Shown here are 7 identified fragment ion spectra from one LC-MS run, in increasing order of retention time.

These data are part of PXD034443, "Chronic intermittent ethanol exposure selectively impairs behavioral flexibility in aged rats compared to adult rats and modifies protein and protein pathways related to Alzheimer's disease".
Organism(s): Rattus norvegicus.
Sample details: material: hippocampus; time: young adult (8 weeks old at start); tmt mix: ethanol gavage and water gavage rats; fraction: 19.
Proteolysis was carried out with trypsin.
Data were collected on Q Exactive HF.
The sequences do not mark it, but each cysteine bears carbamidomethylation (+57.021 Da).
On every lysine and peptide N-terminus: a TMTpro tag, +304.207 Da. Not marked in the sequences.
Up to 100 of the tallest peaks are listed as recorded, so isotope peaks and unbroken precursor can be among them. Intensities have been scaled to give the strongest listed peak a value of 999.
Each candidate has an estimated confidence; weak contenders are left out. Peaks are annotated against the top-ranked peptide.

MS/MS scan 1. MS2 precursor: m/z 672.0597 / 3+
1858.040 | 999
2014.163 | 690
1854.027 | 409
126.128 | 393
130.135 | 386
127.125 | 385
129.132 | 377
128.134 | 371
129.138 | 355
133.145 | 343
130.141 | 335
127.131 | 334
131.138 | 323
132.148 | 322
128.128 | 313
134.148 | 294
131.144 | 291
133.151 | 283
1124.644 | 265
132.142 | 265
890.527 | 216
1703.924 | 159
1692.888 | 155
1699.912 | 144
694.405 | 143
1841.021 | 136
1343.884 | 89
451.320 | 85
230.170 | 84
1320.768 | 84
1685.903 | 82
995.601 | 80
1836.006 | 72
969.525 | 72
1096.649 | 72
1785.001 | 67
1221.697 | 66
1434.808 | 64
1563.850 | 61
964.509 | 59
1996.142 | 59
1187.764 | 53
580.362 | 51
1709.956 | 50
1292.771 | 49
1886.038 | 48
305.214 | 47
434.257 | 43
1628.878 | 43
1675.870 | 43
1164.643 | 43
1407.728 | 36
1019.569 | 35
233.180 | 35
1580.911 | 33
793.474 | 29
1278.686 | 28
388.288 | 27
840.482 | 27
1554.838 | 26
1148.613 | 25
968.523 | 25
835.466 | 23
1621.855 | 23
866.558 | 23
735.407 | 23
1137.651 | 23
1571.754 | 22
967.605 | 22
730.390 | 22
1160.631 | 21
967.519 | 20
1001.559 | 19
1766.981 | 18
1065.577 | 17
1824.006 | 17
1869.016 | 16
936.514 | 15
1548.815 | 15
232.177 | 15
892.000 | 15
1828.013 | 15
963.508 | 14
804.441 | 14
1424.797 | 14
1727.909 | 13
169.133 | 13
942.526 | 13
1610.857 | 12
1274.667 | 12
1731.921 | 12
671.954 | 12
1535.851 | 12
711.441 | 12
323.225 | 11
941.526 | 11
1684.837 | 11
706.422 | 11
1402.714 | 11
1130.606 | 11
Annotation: 126.128 = reporter ion, 127.125 = reporter ion, 127.131 = reporter ion, 128.128 = reporter ion, 128.134 = reporter ion, 129.132 = reporter ion, 129.138 = reporter ion, 130.135 = reporter ion, 130.141 = reporter ion, 131.138 = reporter ion, 131.144 = reporter ion, 132.142 = reporter ion, 132.148 = reporter ion, 133.145 = reporter ion, 133.151 = reporter ion, 134.148 = reporter ion, 305.214 = intact tag, 434.257 = b1, 451.320 = y1, 580.362 = y2, 694.405 = y3, 793.474 = y4, 866.558 = b2, 890.527 = y5, 967.605 = a3, 995.601 = b3, 1001.559 = y6-H2O, 1019.569 = y6, 1096.649 = a4, 1124.644 = b4, 1130.606 = y7-H2O, 1148.613 = y7, 1221.697 = b5, 1292.771 = a6, 1320.768 = b6, 1434.808 = b7, 1535.851 = a8, 1563.850 = b8, 1580.911 = y8, 2014.163 = precursor
Top hit: EKEEPVNEK (prob. 0.99)
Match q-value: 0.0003 | From protein: AFG3 like matrix AAA peptidase subunit 2 (Afg3l2, F1LN92) | Location: 791-799 | Taxon: Rattus norvegicus

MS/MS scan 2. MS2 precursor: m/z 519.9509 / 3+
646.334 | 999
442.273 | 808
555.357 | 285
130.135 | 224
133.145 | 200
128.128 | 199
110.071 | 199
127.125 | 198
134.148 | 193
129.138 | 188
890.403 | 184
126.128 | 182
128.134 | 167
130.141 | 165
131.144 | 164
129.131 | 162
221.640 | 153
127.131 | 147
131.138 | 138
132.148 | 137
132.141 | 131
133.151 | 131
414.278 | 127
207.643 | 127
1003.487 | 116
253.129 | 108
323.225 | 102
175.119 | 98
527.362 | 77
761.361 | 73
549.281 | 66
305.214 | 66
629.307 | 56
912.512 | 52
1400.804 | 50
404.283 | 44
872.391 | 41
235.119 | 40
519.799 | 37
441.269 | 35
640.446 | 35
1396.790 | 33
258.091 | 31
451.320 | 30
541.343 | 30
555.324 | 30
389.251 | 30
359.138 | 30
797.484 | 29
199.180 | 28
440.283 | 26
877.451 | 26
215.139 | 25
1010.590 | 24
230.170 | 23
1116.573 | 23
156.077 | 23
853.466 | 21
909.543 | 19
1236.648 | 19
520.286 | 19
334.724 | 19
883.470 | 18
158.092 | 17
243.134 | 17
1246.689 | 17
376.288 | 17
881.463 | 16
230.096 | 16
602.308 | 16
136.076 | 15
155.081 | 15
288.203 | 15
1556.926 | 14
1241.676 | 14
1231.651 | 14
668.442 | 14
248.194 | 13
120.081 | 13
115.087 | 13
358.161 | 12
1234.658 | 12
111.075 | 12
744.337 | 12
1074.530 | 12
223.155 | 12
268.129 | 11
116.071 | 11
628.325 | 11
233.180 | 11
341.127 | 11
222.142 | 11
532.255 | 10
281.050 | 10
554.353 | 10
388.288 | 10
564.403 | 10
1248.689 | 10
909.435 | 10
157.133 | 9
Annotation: 110.071 = immonium H, 111.075 = immonium H isotope, 126.128 = reporter ion, 127.125 = reporter ion, 127.131 = reporter ion, 128.128 = reporter ion, 128.134 = reporter ion, 129.131 = reporter ion, 129.138 = reporter ion, 130.135 = reporter ion, 130.141 = reporter ion, 131.138 = reporter ion, 131.144 = reporter ion, 132.141 = reporter ion, 132.148 = reporter ion, 133.145 = reporter ion, 133.151 = reporter ion, 134.148 = reporter ion, 158.092 = y1-NH3, 175.119 = y1, 215.139 = internal TL, 221.640 = b1 2+, 222.142 = b1 2+ isotope, 230.096 = internal PC-CO, 243.134 = internal IE, 258.091 = internal PC, 288.203 = y2, 305.214 = intact tag, 334.724 = b3 2+, 341.127 = internal PCT-H2O, 358.161 = internal IED, 359.138 = internal PCT, 389.251 = y3, 414.278 = a1, 442.273 = b1, 527.362 = a2, 532.255 = y4-NH3, 549.281 = y4, 555.357 = b2, 628.325 = y5-H2O, 629.307 = y5-NH3, 640.446 = a3, 646.334 = y5, 668.442 = b3, 744.337 = y6-NH3, 761.361 = y6, 797.484 = b4, 872.391 = y7-H2O, 890.403 = y7, 912.512 = b5, 1003.487 = y8, 1116.573 = y9
Top hit: HIIEDPCTLR (prob. 0.99)
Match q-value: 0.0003

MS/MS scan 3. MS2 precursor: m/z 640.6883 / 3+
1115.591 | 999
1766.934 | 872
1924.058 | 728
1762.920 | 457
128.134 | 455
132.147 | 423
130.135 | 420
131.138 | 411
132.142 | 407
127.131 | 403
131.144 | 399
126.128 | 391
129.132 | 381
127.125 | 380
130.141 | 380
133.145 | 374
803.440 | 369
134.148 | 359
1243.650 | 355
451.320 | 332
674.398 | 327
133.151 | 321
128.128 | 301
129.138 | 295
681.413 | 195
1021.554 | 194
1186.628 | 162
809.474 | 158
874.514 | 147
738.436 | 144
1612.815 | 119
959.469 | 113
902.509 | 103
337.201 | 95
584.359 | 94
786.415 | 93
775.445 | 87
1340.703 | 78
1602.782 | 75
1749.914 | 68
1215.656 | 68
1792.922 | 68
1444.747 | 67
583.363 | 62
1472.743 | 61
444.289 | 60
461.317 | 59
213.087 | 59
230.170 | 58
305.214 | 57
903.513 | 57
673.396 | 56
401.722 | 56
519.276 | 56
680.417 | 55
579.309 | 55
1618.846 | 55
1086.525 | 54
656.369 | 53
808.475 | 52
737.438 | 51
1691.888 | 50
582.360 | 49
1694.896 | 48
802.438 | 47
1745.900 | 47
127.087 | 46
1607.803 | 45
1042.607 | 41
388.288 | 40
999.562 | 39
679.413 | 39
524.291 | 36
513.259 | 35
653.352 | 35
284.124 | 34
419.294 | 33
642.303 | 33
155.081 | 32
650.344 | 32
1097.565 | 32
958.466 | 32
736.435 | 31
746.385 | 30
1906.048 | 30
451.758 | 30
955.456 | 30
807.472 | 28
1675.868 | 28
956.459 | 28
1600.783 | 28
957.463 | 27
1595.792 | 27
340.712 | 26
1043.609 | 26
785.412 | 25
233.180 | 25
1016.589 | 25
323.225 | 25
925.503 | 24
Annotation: 126.128 = reporter ion, 127.125 = reporter ion, 127.131 = reporter ion, 128.128 = reporter ion, 128.134 = reporter ion, 129.132 = reporter ion, 129.138 = reporter ion, 130.135 = reporter ion, 130.141 = reporter ion, 131.138 = reporter ion, 131.144 = reporter ion, 132.142 = reporter ion, 132.147 = reporter ion, 133.145 = reporter ion, 133.151 = reporter ion, 134.148 = reporter ion, 305.214 = intact tag, 337.201 = b3 2+, 401.722 = b4 2+, 451.320 = y1, 461.317 = b1, 582.360 = y2, 656.369 = b3-NH3, 673.396 = b3, 679.413 = y3, 736.435 = y4, 785.412 = b4-NH3, 802.438 = b4, 807.472 = y5
Top hit: RPDEVPDAGPMK (prob. 0.90)
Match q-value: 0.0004 | From protein: Neuroplastin (Nptn, P97546) | Location: 364-375 | Taxon: Rattus norvegicus

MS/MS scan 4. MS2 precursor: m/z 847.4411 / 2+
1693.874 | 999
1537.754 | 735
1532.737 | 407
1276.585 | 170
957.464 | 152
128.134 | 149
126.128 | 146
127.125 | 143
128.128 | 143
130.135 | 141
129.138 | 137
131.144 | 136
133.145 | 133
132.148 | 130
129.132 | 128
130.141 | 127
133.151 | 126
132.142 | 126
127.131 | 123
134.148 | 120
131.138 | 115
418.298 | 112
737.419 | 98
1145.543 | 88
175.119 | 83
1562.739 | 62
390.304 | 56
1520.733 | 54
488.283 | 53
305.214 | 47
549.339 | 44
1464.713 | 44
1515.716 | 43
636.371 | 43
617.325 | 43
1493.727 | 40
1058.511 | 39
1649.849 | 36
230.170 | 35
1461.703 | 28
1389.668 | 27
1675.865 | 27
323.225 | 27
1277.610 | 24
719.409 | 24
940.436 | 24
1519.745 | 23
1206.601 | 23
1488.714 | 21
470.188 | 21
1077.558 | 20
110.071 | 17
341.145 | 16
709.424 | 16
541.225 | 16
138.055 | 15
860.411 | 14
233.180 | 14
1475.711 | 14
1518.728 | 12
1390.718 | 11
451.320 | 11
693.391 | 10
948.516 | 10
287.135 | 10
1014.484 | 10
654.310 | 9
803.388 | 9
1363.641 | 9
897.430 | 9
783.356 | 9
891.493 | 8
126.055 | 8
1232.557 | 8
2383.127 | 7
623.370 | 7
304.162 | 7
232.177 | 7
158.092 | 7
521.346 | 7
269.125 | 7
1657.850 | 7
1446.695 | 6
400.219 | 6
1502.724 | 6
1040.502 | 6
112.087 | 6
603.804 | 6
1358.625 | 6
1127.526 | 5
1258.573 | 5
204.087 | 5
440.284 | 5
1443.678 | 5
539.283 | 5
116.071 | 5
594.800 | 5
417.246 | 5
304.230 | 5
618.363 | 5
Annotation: 112.087 = immonium R-NH3, 126.128 = reporter ion, 127.125 = reporter ion, 127.131 = reporter ion, 128.128 = reporter ion, 128.134 = reporter ion, 129.132 = reporter ion, 129.138 = reporter ion, 130.135 = reporter ion, 130.141 = reporter ion, 131.138 = reporter ion, 131.144 = reporter ion, 132.142 = reporter ion, 132.148 = reporter ion, 133.145 = reporter ion, 133.151 = reporter ion, 134.148 = reporter ion, 158.092 = y1-NH3, 175.119 = y1, 287.135 = y2-NH3, 304.162 = y2, 305.214 = intact tag, 341.145 = internal PGGE, 390.304 = a1, 400.219 = y3-NH3, 417.246 = y3, 418.298 = b1, 470.188 = internal PGGEE, 488.283 = y4, 521.346 = a2, 541.225 = internal PGGEEA, 549.339 = b2, 617.325 = y5, 618.363 = b3-H2O, 636.371 = b3, 709.424 = a4, 719.409 = b4-H2O, 737.419 = b4, 803.388 = y7, 860.411 = y8, 891.493 = b6, 940.436 = y9-NH3, 948.516 = b7, 957.464 = y9, 1040.502 = y10-H2O, 1058.511 = y10, 1077.558 = b8, 1127.526 = y11-H2O, 1145.543 = y11, 1206.601 = b9, 1258.573 = y12-H2O, 1276.585 = y12, 1390.718 = b11, 1693.874 = precursor
Top hit: IMSTPGGEEAIER (prob. 0.99)
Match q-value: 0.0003

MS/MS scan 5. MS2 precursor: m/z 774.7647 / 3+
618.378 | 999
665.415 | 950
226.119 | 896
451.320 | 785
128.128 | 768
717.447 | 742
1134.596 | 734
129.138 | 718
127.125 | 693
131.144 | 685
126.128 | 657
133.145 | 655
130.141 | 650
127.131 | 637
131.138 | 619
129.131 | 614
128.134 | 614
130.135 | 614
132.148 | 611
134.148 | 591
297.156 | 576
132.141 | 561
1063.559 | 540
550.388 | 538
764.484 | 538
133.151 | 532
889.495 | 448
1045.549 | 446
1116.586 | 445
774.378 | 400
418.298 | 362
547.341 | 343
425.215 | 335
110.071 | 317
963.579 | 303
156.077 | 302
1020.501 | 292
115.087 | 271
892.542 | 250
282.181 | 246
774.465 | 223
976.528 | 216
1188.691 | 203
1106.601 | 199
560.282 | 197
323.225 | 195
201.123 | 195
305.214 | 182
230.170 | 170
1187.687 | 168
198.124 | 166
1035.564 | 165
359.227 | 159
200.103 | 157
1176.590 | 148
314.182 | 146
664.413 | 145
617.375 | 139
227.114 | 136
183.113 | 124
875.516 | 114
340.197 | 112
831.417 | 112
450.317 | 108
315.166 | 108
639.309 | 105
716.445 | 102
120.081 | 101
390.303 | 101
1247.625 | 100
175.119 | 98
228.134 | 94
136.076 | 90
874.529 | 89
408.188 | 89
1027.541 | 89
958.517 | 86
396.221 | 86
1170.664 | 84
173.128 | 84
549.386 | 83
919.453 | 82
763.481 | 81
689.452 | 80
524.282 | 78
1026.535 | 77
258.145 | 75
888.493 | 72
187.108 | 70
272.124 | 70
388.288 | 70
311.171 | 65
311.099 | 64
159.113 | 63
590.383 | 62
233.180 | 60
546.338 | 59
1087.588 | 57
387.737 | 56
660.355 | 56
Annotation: 126.128 = reporter ion, 127.125 = reporter ion, 127.131 = reporter ion, 128.128 = reporter ion, 128.134 = reporter ion, 129.131 = reporter ion, 129.138 = reporter ion, 130.135 = reporter ion, 130.141 = reporter ion, 131.138 = reporter ion, 131.144 = reporter ion, 132.141 = reporter ion, 132.148 = reporter ion, 133.145 = reporter ion, 133.151 = reporter ion, 134.148 = reporter ion, 198.124 = internal PQ-CO, 200.103 = internal QA, 226.119 = internal PQ, 228.134 = internal QV, 272.124 = internal VGD, 297.156 = internal APQ, 305.214 = intact tag, 390.303 = a1, 418.298 = b1, 425.215 = internal PQAQ, 451.320 = y1, 524.282 = internal PQAQV, 547.341 = b2, 550.388 = y2, 590.383 = a3, 618.378 = b3, 639.309 = internal PQAQVD, 665.415 = y3, 689.452 = a4, 717.447 = b4, 764.484 = y4, 874.529 = y5-H2O, 875.516 = y5-NH3, 889.495 = b6, 892.542 = y5, 958.517 = b7-H2O, 963.579 = y6, 976.528 = b7, 1035.564 = a8, 1045.549 = b8-H2O, 1063.559 = b8, 1106.601 = a9, 1116.586 = b9-H2O, 1134.596 = b9, 1188.691 = y8
Top hit: IEAVGDSSAPQAQVDVK (prob. 0.99)
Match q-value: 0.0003

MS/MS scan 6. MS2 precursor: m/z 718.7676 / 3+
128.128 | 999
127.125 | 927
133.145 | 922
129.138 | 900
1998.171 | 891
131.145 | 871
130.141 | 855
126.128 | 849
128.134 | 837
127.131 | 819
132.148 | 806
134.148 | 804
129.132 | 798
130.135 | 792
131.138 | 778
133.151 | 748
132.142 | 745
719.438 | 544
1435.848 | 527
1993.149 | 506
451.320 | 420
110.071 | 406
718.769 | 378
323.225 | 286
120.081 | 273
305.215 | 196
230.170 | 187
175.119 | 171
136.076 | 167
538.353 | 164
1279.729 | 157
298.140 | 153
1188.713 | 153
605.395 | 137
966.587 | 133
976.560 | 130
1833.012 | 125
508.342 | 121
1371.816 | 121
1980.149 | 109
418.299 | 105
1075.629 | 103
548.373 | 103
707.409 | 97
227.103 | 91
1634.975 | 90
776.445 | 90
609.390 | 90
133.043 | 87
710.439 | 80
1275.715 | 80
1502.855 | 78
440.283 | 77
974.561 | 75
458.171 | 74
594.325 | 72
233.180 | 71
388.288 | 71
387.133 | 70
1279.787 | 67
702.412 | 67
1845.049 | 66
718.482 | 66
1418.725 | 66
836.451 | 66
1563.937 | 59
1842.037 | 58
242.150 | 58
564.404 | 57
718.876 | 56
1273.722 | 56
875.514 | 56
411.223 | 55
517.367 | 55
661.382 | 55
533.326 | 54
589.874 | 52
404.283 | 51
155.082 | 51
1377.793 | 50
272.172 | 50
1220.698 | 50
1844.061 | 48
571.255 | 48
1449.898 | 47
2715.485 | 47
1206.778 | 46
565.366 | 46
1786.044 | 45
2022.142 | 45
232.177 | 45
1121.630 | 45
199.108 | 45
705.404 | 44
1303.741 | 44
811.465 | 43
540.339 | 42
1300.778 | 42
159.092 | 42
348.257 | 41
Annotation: 120.081 = immonium F, 126.128 = reporter ion, 127.125 = reporter ion, 127.131 = reporter ion, 128.128 = reporter ion, 128.134 = reporter ion, 129.132 = reporter ion, 129.138 = reporter ion, 130.135 = reporter ion, 130.141 = reporter ion, 131.138 = reporter ion, 131.145 = reporter ion, 132.142 = reporter ion, 132.148 = reporter ion, 133.145 = reporter ion, 133.151 = reporter ion, 134.148 = reporter ion, 175.119 = y1, 305.215 = intact tag, 540.339 = b4 2+, 589.874 = b5 2+, 705.404 = y6, 718.769 = precursor 3+, 776.445 = y7, 875.514 = y8, 966.587 = b3, 976.560 = y9, 1075.629 = y10, 1188.713 = y11, 1279.787 = b6, 1303.741 = y12, 1449.898 = b8, 1563.937 = b9, 1634.975 = b10
Top hit: NKDIVTVANAVFVR (prob. 0.99)
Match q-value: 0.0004 | From protein: Glia-derived nexin (Serpine2, P07092) | Location: 104-117 | Taxon: Rattus norvegicus

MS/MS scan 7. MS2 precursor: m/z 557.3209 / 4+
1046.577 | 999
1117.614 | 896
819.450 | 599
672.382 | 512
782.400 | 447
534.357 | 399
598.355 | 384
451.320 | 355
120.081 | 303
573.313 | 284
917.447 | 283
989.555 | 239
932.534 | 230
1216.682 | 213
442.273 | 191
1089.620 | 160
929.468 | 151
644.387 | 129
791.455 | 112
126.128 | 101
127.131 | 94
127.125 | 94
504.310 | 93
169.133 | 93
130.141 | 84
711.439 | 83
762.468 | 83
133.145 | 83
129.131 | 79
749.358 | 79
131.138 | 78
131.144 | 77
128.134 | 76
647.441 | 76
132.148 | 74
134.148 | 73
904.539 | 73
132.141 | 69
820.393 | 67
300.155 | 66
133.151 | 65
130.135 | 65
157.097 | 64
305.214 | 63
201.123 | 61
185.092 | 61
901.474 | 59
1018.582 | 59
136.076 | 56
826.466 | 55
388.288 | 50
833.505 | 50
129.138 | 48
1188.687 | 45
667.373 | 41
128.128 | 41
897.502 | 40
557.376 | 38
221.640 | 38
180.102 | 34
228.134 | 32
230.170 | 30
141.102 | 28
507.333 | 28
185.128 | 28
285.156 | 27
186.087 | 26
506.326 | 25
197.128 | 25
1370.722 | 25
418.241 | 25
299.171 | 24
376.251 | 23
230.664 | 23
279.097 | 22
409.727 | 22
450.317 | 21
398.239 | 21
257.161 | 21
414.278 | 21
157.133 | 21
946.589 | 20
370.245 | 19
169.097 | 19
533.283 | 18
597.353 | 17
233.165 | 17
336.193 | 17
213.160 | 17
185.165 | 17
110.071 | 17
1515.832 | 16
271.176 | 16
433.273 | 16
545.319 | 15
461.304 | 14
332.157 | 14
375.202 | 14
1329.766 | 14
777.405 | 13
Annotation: 110.071 = immonium H, 120.081 = immonium F, 126.128 = reporter ion, 127.125 = reporter ion, 127.131 = reporter ion, 128.128 = reporter ion, 128.134 = reporter ion, 129.131 = reporter ion, 129.138 = reporter ion, 130.135 = reporter ion, 130.141 = reporter ion, 131.138 = reporter ion, 131.144 = reporter ion, 132.141 = reporter ion, 132.148 = reporter ion, 133.145 = reporter ion, 133.151 = reporter ion, 134.148 = reporter ion, 157.133 = internal LA-CO, 185.128 = internal LA, 185.165 = internal VL-CO, 186.087 = internal GGA, 213.160 = internal VL, 221.640 = b1 2+, 228.134 = internal LGG, 285.156 = internal GGAV, 299.171 = internal LGGA, 300.155 = internal LAD, 305.214 = intact tag, 375.202 = internal FLGG, 414.278 = a1, 442.273 = b1, 451.320 = y1, 534.357 = y2-CH4SO, 545.319 = a2, 573.313 = b2, 598.355 = y2, 644.387 = a3, 647.441 = y3-CH4SO, 672.382 = b3, 711.439 = y3, 762.468 = y4-CH4SO, 791.455 = a4, 819.450 = b4, 826.466 = y4, 833.505 = y5-CH4SO, 897.502 = y5, 904.539 = a5, 932.534 = b5, 946.589 = y6-CH4SO, 989.555 = b6, 1018.582 = a7, 1046.577 = b7, 1089.620 = a8, 1117.614 = b8, 1188.687 = a9, 1216.682 = b9, 1329.766 = b10, 1515.832 = b12
Top hit: HMVFLGGAVLADIM[Oxidation]K (prob. 0.99)
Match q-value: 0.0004 | From protein: Actin-related protein 2 (Actr2, Q5M7U6) | Location: 352-366 | Taxon: Rattus norvegicus